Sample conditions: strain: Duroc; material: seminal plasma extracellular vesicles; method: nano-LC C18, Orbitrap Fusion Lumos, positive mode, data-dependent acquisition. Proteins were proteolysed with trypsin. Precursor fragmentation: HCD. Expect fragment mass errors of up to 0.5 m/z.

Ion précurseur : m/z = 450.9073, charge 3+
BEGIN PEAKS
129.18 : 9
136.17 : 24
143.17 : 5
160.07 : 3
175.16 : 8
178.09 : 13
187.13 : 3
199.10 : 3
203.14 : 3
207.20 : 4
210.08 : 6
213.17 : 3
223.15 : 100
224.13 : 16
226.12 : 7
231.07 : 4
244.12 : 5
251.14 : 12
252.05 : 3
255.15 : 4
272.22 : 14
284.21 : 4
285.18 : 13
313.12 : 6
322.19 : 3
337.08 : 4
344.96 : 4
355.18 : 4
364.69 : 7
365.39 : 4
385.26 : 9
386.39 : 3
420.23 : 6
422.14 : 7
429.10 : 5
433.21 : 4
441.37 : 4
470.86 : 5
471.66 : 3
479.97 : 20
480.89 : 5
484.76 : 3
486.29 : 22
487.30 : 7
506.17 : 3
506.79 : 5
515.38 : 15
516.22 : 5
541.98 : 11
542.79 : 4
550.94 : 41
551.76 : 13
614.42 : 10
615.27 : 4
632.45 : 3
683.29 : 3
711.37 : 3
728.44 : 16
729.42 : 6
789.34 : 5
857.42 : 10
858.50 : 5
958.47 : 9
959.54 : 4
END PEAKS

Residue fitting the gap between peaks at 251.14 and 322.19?
The residue matching the gap of 71.05 is alanine (A), residue mass 71.04.

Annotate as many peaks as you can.
175.16 y_1 +R
272.22 y_2 +P
385.26 y_3 +L
486.29 y_4 +T
614.42 y_5 +K
728.44 y_6 +N
364.69 y_6++
857.42 y_7 +E
958.47 y_8 +T
479.97 y_8++
515.38 y_9++ +A
550.94 y_10++ +A
632.45 y_11++ +Y
251.14 b_2 +SY
322.19 b_3 +A
433.21 b_8++
255.15 y_2-NH3
541.98 y_10-H2O++
223.15 a_2
136.17 immonium Y
386.39 y_3 iso1
487.30 y_4 iso1
615.27 y_5 iso1
729.42 y_6 iso1
858.50 y_7 iso1
959.54 y_8 iso1

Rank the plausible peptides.
SYAATENKTLPR
Confidence in the match: very strong

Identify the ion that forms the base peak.
That's a_2 at m/z 223.15, in other words the first 2 residues (SY), charge 1+, minus CO.

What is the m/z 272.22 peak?
The signal at m/z 272.22 corresponds to y_2, namely the last 2 residues (PR), charge 1+.

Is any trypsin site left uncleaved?
1 skipped, after K8.